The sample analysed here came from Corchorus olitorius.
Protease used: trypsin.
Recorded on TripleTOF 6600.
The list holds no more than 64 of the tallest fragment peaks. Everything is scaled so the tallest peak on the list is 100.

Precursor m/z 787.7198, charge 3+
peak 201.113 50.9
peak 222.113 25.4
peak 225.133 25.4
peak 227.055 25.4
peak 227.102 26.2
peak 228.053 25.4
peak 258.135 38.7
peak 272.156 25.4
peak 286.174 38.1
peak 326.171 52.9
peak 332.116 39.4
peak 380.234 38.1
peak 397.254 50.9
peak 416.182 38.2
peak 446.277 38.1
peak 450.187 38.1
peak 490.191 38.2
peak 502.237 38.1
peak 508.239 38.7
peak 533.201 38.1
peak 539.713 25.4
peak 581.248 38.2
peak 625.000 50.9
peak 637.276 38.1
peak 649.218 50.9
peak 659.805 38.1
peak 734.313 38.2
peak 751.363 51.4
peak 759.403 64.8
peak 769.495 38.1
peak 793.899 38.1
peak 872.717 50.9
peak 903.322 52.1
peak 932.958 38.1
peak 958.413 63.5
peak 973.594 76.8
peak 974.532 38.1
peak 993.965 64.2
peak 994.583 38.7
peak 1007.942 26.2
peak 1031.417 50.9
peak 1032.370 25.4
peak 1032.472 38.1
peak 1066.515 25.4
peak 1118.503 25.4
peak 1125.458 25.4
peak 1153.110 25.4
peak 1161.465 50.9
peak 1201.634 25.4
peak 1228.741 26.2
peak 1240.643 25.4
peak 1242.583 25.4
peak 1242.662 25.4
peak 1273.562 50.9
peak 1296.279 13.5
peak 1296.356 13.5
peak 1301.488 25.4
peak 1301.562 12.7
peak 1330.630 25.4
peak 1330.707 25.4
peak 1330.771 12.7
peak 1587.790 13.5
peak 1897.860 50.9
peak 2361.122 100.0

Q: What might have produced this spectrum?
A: (+42.01)-SDDEREEKELDLTSPEVVTK
P(correct): 99%
Close rivals: none close

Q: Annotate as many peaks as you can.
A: 446.277: y4 | 759.403: y7 | 973.594: y9 | 1201.634: y11 | 1330.707: y12 | 1587.790: y14 | 903.322: b7 | 1031.417: b8 | 1273.562: b10 | 637.276: b10(2+) | 751.363: b12(2+) | 958.413: b16(2+) | 1007.942: b17(2+) | 227.055: b2-H2O | 1897.860: b16-H2O | 332.116: a3 | 2361.122: precursor | 326.171: internal PEV

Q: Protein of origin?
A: ERBB-3 BINDING PROTEIN 1 (COLO4_03383, A0A1R3KYR9), residues 2 to 21.

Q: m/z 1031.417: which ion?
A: It is b8 at m/z 1031.417: the first 8 residues (SDDEREEK), charge 1+.

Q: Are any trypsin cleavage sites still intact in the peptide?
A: 2 left uncut: after R5 and K8.